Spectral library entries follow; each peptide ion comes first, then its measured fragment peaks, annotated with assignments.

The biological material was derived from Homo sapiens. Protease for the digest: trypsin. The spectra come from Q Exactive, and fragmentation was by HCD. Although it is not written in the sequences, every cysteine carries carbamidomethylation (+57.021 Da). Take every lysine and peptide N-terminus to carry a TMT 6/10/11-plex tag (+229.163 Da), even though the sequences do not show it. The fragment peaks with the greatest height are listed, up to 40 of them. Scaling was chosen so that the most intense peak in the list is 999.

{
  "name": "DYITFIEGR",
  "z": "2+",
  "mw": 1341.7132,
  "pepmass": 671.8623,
  "x": [120.081, 136.076, 158.092, 175.119, 184.097, 201.123, 230.170, 232.140, 247.129, 248.180, 273.212, 345.197, 376.275, 447.315, 448.275, 480.266, 508.260, 534.344, 561.359, 578.332, 593.349, 621.343, 635.390, 689.415, 704.382, 712.420, 722.388, 730.429, 804.444, 851.451, 861.470, 869.461, 932.506, 986.549, 998.529, 1004.564, 1113.559, 1184.589, 1185.592, 1188.601],
  "height": [648, 155, 275, 434, 155, 137, 974, 999, 362, 453, 139, 650, 656, 246, 366, 256, 511, 250, 457, 134, 147, 474, 210, 254, 372, 163, 801, 176, 735, 257, 169, 472, 180, 218, 630, 172, 153, 308, 583, 274],
  "ion": ["imm F", "imm Y", "y1-NH3", "y1", "", "", "intact tag", "y2", "", "", "", "b1", "", "", "", "a2", "b2", "", "", "", "a3", "b3", "", "", "b4-H2O", "", "b4", "", "", "b5-H2O", "", "b5", "", "", "y8", "", "", "", "", ""]
}
Chance of being right: 99%

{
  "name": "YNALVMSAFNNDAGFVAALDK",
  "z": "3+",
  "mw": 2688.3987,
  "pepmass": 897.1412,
  "x": [120.081, 226.119, 230.170, 344.121, 344.160, 360.156, 376.276, 389.182, 395.736, 474.235, 489.360, 491.189, 491.303, 495.766, 507.276, 531.286, 550.318, 578.313, 585.267, 603.404, 604.386, 663.404, 675.424, 691.398, 704.450, 746.461, 748.330, 790.466, 845.530, 874.556, 921.508, 945.593, 990.530, 1008.539, 1044.661, 1049.619, 1061.566, 1079.577, 1207.725, 1226.644],
  "height": [214, 999, 364, 68, 88, 66, 833, 90, 115, 248, 138, 64, 319, 109, 96, 109, 70, 290, 283, 128, 255, 82, 312, 619, 287, 465, 157, 770, 249, 327, 343, 383, 100, 226, 226, 120, 146, 149, 64, 116],
  "ion": ["imm F", "", "intact tag", "NND internal", "", "", "y1", "", "", "", "", "FNND internal", "y2", "", "b2", "", "a3", "b3", "", "", "y3", "a4", "y4", "b4", "", "y5", "", "b5", "y6", "", "b6", "", "b7-H2O", "b7", "", "y8", "b8-H2O", "b8", "", "b9"]
}
Chance of being right: 99%

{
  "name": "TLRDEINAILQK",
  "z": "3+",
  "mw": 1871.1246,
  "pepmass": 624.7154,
  "x": [167.093, 209.103, 212.103, 230.170, 248.181, 283.140, 329.239, 358.219, 376.276, 400.276, 408.742, 422.740, 487.307, 504.335, 513.335, 515.303, 522.307, 536.304, 557.825, 571.822, 584.372, 586.340, 614.367, 617.419, 619.041, 628.365, 684.906, 698.404, 699.425, 730.503, 750.399, 801.541, 827.447, 849.468, 858.007, 1071.602, 1114.641, 1142.637, 1227.728, 1255.721],
  "height": [266, 108, 196, 702, 539, 93, 141, 177, 651, 95, 156, 211, 108, 444, 244, 999, 90, 504, 320, 439, 179, 664, 117, 602, 101, 273, 81, 123, 152, 154, 234, 91, 212, 181, 179, 81, 148, 161, 107, 92],
  "ion": ["", "", "", "intact tag", "", "", "", "b4++", "y1", "", "", "b5++", "y2-NH3", "y2", "", "", "", "b7++", "", "b8++", "", "", "", "y3", "precursor-NH3+++", "b9++", "b10++", "b4-NH3", "", "y4", "", "y5", "b5-NH3", "", "", "b7", "a8", "b8", "a9", "b9"]
}
Chance of being right: 99%

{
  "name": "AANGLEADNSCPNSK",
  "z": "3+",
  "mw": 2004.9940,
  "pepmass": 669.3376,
  "x": [133.043, 136.076, 175.119, 230.170, 248.180, 299.099, 301.207, 301.244, 328.700, 329.191, 329.239, 337.705, 361.027, 372.244, 376.276, 400.276, 401.214, 463.307, 486.287, 499.344, 543.309, 560.325, 577.350, 598.412, 628.398, 636.868, 637.377, 656.393, 674.403, 726.473, 757.441, 785.435, 834.431, 838.426, 856.473, 924.988, 925.486, 971.500, 1011.494, 1098.525],
  "height": [69, 165, 236, 609, 225, 80, 66, 112, 68, 73, 130, 127, 70, 97, 233, 229, 131, 261, 150, 364, 496, 123, 259, 229, 157, 161, 189, 508, 999, 164, 83, 390, 77, 66, 136, 108, 155, 214, 73, 79],
  "ion": ["imm C(cam)", "", "", "intact tag", "", "", "b1", "", "y4-H2O++", "y4-NH3++", "", "y4++", "", "b2", "y1", "", "", "y2", "b3", "", "b4", "y3-NH3", "y3", "", "a5", "", "", "b5", "y4", "", "a6", "b6", "y5", "", "b7", "", "", "b8", "", ""]
}
Chance of being right: 99%

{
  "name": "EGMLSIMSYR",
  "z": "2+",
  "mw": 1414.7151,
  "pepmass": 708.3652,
  "x": [120.081, 136.076, 158.092, 175.119, 188.160, 223.108, 230.170, 248.181, 321.156, 331.219, 338.182, 359.213, 376.276, 408.187, 416.235, 519.280, 539.228, 547.275, 586.335, 600.357, 657.413, 660.358, 699.358, 729.382, 747.391, 756.371, 813.459, 832.481, 842.459, 860.477, 869.452, 991.515, 1057.519, 1060.534, 1078.545, 1186.561, 1240.574, 1257.589, 1258.595, 1261.603],
  "height": [120, 436, 170, 691, 110, 156, 999, 268, 226, 305, 156, 311, 242, 141, 176, 166, 65, 371, 141, 106, 122, 380, 60, 264, 776, 176, 66, 149, 57, 394, 103, 189, 483, 103, 145, 196, 110, 333, 767, 592],
  "ion": ["", "imm Y", "y1-NH3", "y1", "", "", "intact tag", "", "y2-NH3", "a1", "y2", "b1", "", "y3-NH3", "b2", "a3", "y4-NH3", "b3", "", "", "", "b4", "precursor-H2O++", "b5-H2O", "b5", "y6", "", "a6", "b6-H2O", "b6", "y7", "b7", "y9", "b8-H2O", "b8", "", "", "", "", ""]
}
Chance of being right: 99%